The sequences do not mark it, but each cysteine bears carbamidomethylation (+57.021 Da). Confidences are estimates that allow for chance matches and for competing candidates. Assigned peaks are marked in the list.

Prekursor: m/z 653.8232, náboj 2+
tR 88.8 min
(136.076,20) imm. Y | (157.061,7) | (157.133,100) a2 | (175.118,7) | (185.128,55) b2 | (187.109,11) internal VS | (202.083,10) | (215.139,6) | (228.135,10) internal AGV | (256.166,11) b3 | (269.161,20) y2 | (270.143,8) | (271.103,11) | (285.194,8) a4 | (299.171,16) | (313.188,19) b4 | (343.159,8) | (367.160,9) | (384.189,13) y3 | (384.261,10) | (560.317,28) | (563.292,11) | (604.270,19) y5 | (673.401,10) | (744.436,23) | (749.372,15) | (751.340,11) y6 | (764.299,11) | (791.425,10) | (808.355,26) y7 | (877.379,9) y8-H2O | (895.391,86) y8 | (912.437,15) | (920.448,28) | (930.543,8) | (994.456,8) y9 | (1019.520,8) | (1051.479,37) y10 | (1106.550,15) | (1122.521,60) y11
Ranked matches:
#1 AIAGVSGFGYDHL (firm, 99%)
Molecular formula: C60H87N15O18 | Precursor error: -2.7 ppm | Backbone bonds with an ion: 9 of 12 | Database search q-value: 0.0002 | Precursor neutral mass: 1305.632 Da | Peptide ends: one end was not made by the enzyme | Stretches of unproven order: A1-I2, G9-Y10, H12-L13

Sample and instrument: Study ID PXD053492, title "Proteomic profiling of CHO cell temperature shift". The sample comes from Cricetulus griseus. Experimental condition: strain: CHO-K1 (monoclonal antibody producing); material: cells; medium: SFM-II; treatment: 37 °C (no shift). enzyme=trypsin. Instrument: Orbitrap Eclipse; fragmentation: HCD.